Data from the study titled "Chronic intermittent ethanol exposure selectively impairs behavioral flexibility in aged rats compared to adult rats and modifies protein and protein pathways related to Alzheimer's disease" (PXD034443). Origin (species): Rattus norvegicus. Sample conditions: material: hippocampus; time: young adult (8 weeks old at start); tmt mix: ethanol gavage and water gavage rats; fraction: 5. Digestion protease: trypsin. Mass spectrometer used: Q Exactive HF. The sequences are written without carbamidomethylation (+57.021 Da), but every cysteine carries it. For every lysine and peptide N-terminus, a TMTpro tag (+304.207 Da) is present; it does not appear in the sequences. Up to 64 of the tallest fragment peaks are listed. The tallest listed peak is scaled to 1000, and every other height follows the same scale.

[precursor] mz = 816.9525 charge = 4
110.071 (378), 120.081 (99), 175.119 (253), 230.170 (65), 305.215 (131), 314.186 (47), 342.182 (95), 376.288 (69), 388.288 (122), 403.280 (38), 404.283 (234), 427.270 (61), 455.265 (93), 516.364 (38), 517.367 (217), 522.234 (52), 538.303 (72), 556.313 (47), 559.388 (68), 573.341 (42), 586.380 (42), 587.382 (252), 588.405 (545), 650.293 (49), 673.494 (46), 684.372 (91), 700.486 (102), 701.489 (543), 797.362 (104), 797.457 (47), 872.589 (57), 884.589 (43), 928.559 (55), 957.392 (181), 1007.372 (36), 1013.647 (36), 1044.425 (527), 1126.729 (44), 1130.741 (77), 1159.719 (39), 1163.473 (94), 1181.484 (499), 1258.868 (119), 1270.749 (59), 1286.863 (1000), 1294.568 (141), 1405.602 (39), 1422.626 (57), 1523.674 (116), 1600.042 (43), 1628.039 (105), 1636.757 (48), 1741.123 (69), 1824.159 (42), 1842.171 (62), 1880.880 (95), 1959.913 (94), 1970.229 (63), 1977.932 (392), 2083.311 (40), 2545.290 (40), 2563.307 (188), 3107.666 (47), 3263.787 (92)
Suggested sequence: VLALPGKPPFLTQLHSCFQTMDR - firm, 99%
Calculated monoisotopic mass: 3263.7808 Da
Precursor mass error: +0.0 ppm
Matched intensity: 65%
Bond coverage: 17 of 22
Measured neutral mass: 3263.781 Da
Residues whose order the peaks leave open: P5-K7, P9-F10, T20-D22
Ion assignments: 175.119 [y1], 522.234 [y4], 650.293 [y5], 797.362 [y6], 957.392 [y7], 1044.425 [y8], 1181.484 [y9], 1294.568 [y10], 1422.626 [y11], 1523.674 [y12], 1636.757 [y13], 1880.880 [y15], 1977.932 [y16], 404.283 [b1], 517.367 [b2], 588.405 [b3], 701.489 [b4], 1163.473 [y9-H2O], 1405.602 [y11-NH3], 1959.913 [y16-H2O], 376.288 [a1], 673.494 [a4], 342.182 [internal PPF], 455.265 [internal PPFL], 556.313 [internal PPFLT], 587.382 [internal PGK], 684.372 [internal PPFLTQ], 928.559 [internal PGKPPF], 110.071 [H immonium], 120.081 [F immonium], 305.215 [intact tag]